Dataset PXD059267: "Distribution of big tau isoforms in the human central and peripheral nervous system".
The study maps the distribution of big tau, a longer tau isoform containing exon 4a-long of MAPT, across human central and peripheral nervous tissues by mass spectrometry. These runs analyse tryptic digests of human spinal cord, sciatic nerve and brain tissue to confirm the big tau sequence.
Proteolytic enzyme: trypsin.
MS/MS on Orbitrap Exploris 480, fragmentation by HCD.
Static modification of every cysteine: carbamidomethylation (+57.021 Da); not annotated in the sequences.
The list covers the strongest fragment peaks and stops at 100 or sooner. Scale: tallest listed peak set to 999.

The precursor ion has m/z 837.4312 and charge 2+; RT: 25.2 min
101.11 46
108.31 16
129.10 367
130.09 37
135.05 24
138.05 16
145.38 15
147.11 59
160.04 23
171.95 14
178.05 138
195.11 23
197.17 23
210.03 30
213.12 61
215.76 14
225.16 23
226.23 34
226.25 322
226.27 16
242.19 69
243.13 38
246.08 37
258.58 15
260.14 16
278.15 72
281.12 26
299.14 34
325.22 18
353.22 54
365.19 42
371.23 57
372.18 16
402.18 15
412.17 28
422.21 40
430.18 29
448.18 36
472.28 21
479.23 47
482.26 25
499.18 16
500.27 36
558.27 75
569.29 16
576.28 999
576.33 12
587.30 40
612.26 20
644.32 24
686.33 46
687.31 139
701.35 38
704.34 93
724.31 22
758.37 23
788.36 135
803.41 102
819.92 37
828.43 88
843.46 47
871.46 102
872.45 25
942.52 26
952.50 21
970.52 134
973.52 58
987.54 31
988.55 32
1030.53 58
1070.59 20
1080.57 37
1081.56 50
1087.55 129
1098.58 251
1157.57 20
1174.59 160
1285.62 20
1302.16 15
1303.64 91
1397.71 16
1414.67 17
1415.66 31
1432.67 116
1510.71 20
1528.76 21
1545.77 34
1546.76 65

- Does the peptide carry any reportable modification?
  No reportable modification.

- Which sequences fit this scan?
  KLEESGGGLVQPGGSMK [firm]

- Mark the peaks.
  101.11 a1, 129.10 y1-H2O, 130.09 y1-NH3, 147.11 y1, 225.16 b2-NH3, 242.19 b2, 243.13 int. LE, 260.14 y2-H2O, 278.15 y2, 299.14 int. PGGS, 353.22 b3-H2O, 365.19 y3, 371.23 b3, 422.21 y4, 430.18 int. PGGSM, 472.28 a4, 479.23 y5, 482.26 b4-H2O, 500.27 b4, 558.27 y6-H2O, 569.29 b5-H2O, 576.28 y6, 587.30 b5, 644.32 b6, 686.33 y7-H2O, 687.31 y7-NH3, 701.35 b7, 704.34 y7, 758.37 b8, 803.41 y8, 828.43 parent-H2O^2, 843.46 a9, 871.46 b9, 942.52 a10, 952.50 b10-H2O, 970.52 b10, 973.52 y10, 1030.53 y11, 1080.57 b11-H2O, 1081.56 b11-NH3, 1087.55 y12, 1098.58 b11, 1157.57 y13-NH3, 1174.59 y13, 1285.62 y14-H2O, 1303.64 y14, 1414.67 y15-H2O, 1415.66 y15-NH3, 1432.67 y15, 1510.71 b16-NH3, 1545.77 y16

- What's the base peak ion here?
  That's y6 at m/z 576.28, in other words the last 6 residues (PGGSMK), charge 1+.

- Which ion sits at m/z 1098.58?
  The annotation at m/z 1098.58 is b11, which stands for the first 11 residues (KLEESGGGLVQ), charge 1+.